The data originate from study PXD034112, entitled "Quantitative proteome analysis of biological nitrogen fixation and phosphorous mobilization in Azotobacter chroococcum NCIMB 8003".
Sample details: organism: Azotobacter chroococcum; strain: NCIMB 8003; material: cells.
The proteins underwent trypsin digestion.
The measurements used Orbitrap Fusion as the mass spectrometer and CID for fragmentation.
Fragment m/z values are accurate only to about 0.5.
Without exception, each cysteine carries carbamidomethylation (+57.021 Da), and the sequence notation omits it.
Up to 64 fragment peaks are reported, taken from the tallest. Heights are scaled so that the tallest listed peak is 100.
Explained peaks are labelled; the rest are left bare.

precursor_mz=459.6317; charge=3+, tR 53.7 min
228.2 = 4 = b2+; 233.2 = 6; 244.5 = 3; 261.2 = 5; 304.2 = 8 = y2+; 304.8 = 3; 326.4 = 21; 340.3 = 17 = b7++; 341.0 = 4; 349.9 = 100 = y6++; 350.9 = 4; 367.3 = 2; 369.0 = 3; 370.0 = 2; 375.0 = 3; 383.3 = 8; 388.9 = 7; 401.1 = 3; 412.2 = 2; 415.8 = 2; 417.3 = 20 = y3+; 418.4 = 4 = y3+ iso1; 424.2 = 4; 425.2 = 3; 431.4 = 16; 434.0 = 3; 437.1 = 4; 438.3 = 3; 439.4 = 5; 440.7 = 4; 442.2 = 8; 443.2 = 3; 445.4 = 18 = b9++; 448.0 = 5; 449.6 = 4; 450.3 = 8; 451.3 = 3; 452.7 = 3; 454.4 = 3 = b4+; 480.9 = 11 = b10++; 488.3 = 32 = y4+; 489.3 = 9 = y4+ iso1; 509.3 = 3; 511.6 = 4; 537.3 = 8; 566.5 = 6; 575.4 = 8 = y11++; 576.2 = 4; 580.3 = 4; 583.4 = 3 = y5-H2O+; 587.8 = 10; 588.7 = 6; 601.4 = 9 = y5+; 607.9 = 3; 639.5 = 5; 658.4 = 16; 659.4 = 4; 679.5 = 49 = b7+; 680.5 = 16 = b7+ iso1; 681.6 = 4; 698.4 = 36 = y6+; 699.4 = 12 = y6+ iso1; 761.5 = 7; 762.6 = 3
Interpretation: VKLLGPAPLALER (99%)
Chemical formula: C64H113N17O16; Error: +13.2 ppm; Intensity explained: 60%; Bonds covered: 7 of 12; Measured neutral mass: 1375.873 Da